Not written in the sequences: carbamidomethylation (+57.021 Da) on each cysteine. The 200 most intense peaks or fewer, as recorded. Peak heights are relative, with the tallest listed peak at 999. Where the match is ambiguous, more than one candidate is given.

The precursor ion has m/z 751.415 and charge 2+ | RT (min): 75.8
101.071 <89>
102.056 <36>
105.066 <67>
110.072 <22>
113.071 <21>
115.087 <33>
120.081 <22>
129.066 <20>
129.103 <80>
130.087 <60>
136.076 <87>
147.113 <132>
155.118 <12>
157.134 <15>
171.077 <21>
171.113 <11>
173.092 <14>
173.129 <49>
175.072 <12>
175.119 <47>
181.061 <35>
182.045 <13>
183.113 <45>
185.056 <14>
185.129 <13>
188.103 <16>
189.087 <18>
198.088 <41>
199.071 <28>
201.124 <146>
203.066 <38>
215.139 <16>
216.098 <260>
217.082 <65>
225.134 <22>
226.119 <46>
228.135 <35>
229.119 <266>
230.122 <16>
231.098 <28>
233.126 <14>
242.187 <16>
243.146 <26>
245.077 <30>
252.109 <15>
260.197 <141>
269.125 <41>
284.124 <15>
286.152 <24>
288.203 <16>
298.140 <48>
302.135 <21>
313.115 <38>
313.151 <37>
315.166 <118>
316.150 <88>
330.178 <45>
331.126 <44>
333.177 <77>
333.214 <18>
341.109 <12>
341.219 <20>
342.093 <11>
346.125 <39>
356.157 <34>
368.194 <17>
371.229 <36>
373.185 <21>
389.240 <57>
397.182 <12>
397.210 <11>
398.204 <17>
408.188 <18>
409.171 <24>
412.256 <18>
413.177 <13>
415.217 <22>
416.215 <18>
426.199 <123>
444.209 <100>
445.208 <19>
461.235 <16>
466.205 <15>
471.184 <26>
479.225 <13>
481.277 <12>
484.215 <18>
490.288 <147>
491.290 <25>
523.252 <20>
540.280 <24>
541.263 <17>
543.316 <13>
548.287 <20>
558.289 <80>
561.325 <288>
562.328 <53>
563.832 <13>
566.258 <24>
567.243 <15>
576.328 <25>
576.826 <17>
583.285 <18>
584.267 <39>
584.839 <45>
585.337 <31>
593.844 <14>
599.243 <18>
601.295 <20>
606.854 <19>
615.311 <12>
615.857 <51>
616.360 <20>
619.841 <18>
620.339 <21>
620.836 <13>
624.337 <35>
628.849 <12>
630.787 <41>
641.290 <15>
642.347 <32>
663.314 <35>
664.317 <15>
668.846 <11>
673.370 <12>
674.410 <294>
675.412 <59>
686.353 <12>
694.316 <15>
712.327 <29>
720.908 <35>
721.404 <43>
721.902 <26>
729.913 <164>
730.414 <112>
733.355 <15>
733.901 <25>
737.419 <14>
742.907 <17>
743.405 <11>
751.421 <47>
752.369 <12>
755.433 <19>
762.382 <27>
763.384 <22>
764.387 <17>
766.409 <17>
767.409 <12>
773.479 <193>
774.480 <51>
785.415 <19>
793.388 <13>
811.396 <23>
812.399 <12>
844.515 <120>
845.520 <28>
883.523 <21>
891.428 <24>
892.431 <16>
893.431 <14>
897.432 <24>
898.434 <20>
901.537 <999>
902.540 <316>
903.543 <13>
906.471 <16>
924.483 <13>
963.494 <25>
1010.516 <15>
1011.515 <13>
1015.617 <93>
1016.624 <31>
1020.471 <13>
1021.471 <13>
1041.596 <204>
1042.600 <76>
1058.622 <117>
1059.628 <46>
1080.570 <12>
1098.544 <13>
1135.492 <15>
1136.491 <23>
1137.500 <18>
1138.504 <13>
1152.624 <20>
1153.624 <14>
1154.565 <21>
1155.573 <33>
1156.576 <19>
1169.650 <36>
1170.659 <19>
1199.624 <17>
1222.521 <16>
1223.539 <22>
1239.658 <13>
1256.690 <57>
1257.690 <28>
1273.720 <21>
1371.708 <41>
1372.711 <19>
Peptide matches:
  LDSQR[Deamidated]GAVIATELK (99%)
Share of listed intensity explained: 64%
Source protein: Eukaryotic translation initiation factor 3 subunit D (EIF3D, O15371)
Location: 413-426
Species: Homo sapiens
Ions assigned: 101.071 -> imm. Q, 102.056 -> imm. E, 129.066 -> int GA, 129.103 -> y1-H2O, 130.087 -> y1-NH3, 147.113 -> y1, 157.134 -> int IA-CO, 171.113 -> int AV, 173.092 -> int AT, 175.072 -> int DS-CO, 185.056 -> int DS-H2O, 185.129 -> int IA, 188.103 -> int SQ-CO, 198.088 -> int SQ-H2O, 201.124 -> a2, 203.066 -> int DS, 216.098 -> int SQ, 228.135 -> int GAV, 229.119 -> b2, 230.122 -> b2 M+1, 231.098 -> int TE, 242.187 -> y2-H2O, 260.197 -> y2, 284.124 -> int ATE-H2O, 286.152 -> int QR[Deamidated], 298.140 -> b3-H2O, 302.135 -> int ATE, 313.115 -> int DSQ-H2O, 316.150 -> b3, 331.126 -> int DSQ, 341.219 -> int GAVI, 371.229 -> y3-H2O, 373.185 -> int SQR[Deamidated], 389.240 -> y3, 415.217 -> int IATE, 416.215 -> a4, 426.199 -> b4-H2O, 444.209 -> b4, 445.208 -> b4 M+1, 490.288 -> y4, 491.290 -> y4 M+1, 543.316 -> y5-H2O, 561.325 -> y5, 562.328 -> y5 M+1, 583.285 -> b5-H2O, 584.267 -> b5-NH3, 584.839 -> y11-H2O²⁺, 585.337 -> y11-H2O²⁺ M+1, 593.844 -> y11²⁺, 601.295 -> b5, 628.849 -> y12-NH3²⁺, 641.290 -> b6-NH3, 674.410 -> y6, 675.412 -> y6 M+1, 712.327 -> b7-NH3, 742.907 -> precursor-NH3²⁺, 743.405 -> precursor-NH3²⁺ M+1, 751.421 -> precursor²⁺, 773.479 -> y7, 774.480 -> y7 M+1, 811.396 -> b8-NH3, 812.399 -> b8-NH3 M+1, 844.515 -> y8, 845.520 -> y8 M+1, 883.523 -> y9-H2O, 901.537 -> y9, 902.540 -> y9 M+1, 903.543 -> y9 M+2, 924.483 -> b9-NH3, 1041.596 -> y10-NH3, 1042.600 -> y10-NH3 M+1, 1058.622 -> y10, 1059.628 -> y10 M+1, 1169.650 -> y11-NH3, 1170.659 -> y11-NH3 M+1, 1256.690 -> y12-NH3, 1257.690 -> y12-NH3 M+1, 1273.720 -> y12, 1371.708 -> y13-NH3, 1372.711 -> y13-NH3 M+1

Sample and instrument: The sample comes from Homo sapiens. Sample conditions: material: saliva; clinical group: healthy; fraction: 1. Enzymatic digestion was performed using trypsin. Peptides were fragmented with HCD.